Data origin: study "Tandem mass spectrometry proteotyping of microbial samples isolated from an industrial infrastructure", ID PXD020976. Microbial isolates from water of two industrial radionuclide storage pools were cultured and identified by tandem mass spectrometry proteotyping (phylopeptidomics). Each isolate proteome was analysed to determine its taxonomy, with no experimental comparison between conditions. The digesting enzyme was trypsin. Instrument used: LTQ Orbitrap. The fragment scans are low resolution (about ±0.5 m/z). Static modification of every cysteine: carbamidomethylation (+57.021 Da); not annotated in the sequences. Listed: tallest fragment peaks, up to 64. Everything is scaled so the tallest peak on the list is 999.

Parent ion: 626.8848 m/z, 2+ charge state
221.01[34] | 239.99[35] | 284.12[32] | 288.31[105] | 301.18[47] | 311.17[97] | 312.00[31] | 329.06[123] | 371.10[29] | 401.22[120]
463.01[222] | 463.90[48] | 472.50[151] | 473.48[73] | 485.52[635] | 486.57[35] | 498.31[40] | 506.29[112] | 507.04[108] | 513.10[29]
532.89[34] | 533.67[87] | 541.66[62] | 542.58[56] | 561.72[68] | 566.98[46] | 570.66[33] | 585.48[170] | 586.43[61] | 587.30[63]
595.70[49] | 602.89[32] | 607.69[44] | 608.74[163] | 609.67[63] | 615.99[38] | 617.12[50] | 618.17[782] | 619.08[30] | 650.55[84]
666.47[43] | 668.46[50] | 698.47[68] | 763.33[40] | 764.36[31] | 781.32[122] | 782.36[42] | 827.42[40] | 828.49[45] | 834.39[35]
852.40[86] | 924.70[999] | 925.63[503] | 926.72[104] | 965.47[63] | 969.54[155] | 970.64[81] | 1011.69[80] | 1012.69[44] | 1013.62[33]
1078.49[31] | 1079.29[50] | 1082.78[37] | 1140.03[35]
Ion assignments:
* 288.31 = y2
* 401.22 = y3
* 472.50 = y4
* 585.48 = y5
* 698.47 = y6
* 827.42 = y7
* 924.70 = y8
* 463.01 = y8^2+
* 1011.69 = y9
* 506.29 = y9^2+
* 1082.78 = y10
* 329.06 = b4
* 668.46 = b7
* 781.32 = b8
* 852.40 = b9
* 965.47 = b10
* 311.17 = b4-H2O
* 650.55 = b7-H2O
* 763.33 = b8-H2O
* 834.39 = b9-H2O
* 301.18 = a4
* 618.17 = parent-H2O^2+
* 586.43 = y5 iso1
* 782.36 = b8 iso1
* 925.63 = y8 iso1
* 1012.69 = y9 iso1
Peptide candidates:
- LGASPEILAILR, probability 99%
Modified residues: none; Elemental formula: C57H101N15O16; Calculated mass: 1251.7551 Da; Backbone bonds with an ion: 9 of 11; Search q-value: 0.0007; Protein match: Phosphomannomutase (LEL_04646, A0A162K6Y0)